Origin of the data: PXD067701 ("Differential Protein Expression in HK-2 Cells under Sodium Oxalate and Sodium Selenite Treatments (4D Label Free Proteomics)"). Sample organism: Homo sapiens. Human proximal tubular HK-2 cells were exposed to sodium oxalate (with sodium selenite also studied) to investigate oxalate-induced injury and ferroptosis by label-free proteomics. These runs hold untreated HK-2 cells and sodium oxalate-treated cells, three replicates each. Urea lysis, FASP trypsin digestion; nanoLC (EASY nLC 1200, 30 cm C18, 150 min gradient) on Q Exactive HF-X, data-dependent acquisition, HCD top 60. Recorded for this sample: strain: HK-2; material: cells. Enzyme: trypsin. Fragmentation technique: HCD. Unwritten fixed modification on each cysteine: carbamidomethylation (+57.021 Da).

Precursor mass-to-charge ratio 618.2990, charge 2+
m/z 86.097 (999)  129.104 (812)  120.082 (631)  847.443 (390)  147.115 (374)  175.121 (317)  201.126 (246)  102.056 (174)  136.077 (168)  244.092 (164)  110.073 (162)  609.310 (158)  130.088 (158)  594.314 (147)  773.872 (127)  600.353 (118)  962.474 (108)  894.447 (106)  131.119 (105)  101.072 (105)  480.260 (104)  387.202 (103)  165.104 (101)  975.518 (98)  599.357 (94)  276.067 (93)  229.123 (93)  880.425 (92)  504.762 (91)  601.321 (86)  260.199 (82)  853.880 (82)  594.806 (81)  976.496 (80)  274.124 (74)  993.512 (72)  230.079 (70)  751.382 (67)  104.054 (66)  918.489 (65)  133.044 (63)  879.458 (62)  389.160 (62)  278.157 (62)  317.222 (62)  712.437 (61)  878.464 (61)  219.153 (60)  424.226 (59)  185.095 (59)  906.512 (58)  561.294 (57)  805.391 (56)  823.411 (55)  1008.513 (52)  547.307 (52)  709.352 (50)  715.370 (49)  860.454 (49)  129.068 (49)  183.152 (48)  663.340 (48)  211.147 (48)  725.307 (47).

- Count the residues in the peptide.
  The peptide has 10 residues.

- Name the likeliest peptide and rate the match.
  ICDPSYIPDR, 98%

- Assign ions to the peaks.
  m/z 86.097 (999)[imm. L/I]  129.104 (812)[?]  120.082 (631)[?]  847.443 (390)[y7]  147.115 (374)[?]  175.121 (317)[y1]  201.126 (246)[?]  102.056 (174)[?]  136.077 (168)[imm. Y]  244.092 (164)[?]  110.073 (162)[?]  609.310 (158)[?]  130.088 (158)[?]  594.314 (147)[?]  773.872 (127)[?]  600.353 (118)[?]  962.474 (108)[y8]  894.447 (106)[?]  131.119 (105)[?]  101.072 (105)[?]  480.260 (104)[?]  387.202 (103)[y3]  165.104 (101)[?]  975.518 (98)[?]  599.357 (94)[?]  276.067 (93)[?]  229.123 (93)[?]  880.425 (92)[?]  504.762 (91)[?]  601.321 (86)[?]  260.199 (82)[?]  853.880 (82)[?]  594.806 (81)[?]  976.496 (80)[?]  274.124 (74)[b2]  993.512 (72)[?]  230.079 (70)[?]  751.382 (67)[?]  104.054 (66)[?]  918.489 (65)[?]  133.044 (63)[imm. C(cam)]  879.458 (62)[?]  389.160 (62)[b3]  278.157 (62)[?]  317.222 (62)[?]  712.437 (61)[?]  878.464 (61)[?]  219.153 (60)[?]  424.226 (59)[y7 2+]  185.095 (59)[?]  906.512 (58)[?]  561.294 (57)[?]  805.391 (56)[?]  823.411 (55)[?]  1008.513 (52)[?]  547.307 (52)[?]  709.352 (50)[?]  715.370 (49)[?]  860.454 (49)[?]  129.068 (49)[?]  183.152 (48)[?]  663.340 (48)[y5]  211.147 (48)[?]  725.307 (47)[?].

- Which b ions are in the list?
  b2 and b3.

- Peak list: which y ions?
  y1, y3, y5, y7 and y8.

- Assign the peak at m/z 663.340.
  Peak at m/z 663.340, assigned y5: the last 5 residues (YIPDR), charge 1+.

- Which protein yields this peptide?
  Rab GDP dissociation inhibitor alpha (GDI1, P31150), residues 281 to 290.